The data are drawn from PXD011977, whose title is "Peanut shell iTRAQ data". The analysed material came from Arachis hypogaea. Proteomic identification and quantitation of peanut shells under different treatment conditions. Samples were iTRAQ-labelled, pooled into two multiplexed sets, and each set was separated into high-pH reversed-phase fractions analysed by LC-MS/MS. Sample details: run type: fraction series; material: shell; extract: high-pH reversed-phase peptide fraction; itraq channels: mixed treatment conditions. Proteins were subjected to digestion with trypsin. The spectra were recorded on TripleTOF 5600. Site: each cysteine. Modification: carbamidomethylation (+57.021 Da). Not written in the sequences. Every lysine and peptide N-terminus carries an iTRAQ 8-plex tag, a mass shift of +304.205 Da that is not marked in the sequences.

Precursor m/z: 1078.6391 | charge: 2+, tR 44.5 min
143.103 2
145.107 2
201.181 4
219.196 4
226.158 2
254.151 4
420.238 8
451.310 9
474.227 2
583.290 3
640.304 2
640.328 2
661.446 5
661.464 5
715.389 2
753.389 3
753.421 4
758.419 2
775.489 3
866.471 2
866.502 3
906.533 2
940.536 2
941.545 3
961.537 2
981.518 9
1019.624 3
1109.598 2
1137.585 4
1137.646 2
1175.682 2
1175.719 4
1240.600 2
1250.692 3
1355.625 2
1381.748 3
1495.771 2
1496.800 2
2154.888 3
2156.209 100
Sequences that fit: {"DYGLIDGVIMNPLK": "50%", "DYGLLDGVIMNPLK": "50%"}
I/L variants: identical fragment masses.
Explained peaks for the leading candidate:
143.103 2 unknown
145.107 2 unknown
201.181 4 unknown
219.196 4 unknown
226.158 2 unknown
254.151 4 unknown
420.238 8 b1
451.310 9 y1
474.227 2 unknown
583.290 3 unknown
640.304 2 unknown
640.328 2 b3
661.446 5 y3
661.464 5 unknown
715.389 2 unknown
753.389 3 unknown
753.421 4 b4
758.419 2 unknown
775.489 3 y4
866.471 2 unknown
866.502 3 b5
906.533 2 y5
940.536 2 unknown
941.545 3 unknown
961.537 2 unknown
981.518 9 b6
1019.624 3 y6
1109.598 2 unknown
1137.585 4 unknown
1137.646 2 unknown
1175.682 2 unknown
1175.719 4 y8
1240.600 2 unknown
1250.692 3 b9
1355.625 2 unknown
1381.748 3 b10
1495.771 2 b11
1496.800 2 unknown
2154.888 3 unknown
2156.209 100 precursor